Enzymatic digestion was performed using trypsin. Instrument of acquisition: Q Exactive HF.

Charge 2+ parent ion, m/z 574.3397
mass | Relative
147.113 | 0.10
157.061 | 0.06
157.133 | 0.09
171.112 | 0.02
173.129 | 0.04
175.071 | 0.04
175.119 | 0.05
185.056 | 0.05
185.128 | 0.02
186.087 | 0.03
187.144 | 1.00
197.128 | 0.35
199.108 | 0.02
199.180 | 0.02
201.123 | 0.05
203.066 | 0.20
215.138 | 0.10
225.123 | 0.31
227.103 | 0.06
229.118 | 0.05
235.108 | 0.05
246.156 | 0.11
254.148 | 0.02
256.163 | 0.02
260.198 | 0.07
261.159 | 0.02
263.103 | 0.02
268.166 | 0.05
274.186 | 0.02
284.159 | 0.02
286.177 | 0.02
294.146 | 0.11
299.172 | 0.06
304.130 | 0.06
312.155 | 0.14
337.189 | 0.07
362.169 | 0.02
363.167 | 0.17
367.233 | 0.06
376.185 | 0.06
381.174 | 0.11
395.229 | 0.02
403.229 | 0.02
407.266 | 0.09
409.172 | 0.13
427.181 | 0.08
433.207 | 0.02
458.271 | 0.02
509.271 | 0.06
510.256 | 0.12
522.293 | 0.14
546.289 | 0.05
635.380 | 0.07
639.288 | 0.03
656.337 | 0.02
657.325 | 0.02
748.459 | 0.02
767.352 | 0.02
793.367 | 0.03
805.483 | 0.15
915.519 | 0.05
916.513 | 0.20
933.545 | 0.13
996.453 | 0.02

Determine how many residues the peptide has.
Residue count: 10.

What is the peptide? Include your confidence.
TIQGLIDFIK (high)

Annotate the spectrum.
{"147.11": "y1", "171.11": "GL internal", "186.09": "QG internal", "187.14": "a2", "197.13": "b2-H2O", "201.12": "ID-CO internal", "215.14": "b2", "229.12": "ID internal", "235.11": "DF-CO internal", "260.20": "y2", "261.16": "FI internal", "263.10": "DF internal", "299.17": "IQG internal", "376.19": "IDF internal", "407.27": "y3", "458.27": "y8-H2O++", "522.29": "y4", "635.38": "y5", "748.46": "y6", "805.48": "y7", "915.52": "y8-H2O", "916.51": "y8-NH3", "933.55": "y8"}